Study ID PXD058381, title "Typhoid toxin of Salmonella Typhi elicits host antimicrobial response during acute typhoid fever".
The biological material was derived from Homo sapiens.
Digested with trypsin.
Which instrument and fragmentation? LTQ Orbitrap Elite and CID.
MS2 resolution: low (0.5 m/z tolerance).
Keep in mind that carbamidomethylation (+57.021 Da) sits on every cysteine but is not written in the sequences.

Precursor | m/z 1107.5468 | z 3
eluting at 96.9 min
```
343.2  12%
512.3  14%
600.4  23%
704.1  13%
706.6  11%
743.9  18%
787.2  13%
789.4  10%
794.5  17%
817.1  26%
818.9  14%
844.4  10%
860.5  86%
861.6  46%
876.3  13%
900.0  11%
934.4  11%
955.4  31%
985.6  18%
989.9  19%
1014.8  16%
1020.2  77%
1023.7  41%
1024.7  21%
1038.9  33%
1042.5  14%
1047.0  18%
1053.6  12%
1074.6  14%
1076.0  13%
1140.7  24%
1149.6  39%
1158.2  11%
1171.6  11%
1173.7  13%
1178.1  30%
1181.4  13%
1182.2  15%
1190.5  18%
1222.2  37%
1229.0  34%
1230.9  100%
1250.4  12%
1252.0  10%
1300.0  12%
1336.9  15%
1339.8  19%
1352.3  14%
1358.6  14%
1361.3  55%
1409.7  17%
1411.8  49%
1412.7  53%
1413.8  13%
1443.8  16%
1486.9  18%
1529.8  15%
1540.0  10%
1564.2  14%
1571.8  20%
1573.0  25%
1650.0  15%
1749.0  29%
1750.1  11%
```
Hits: no confident match
Precursor neutral mass: 3319.619 Da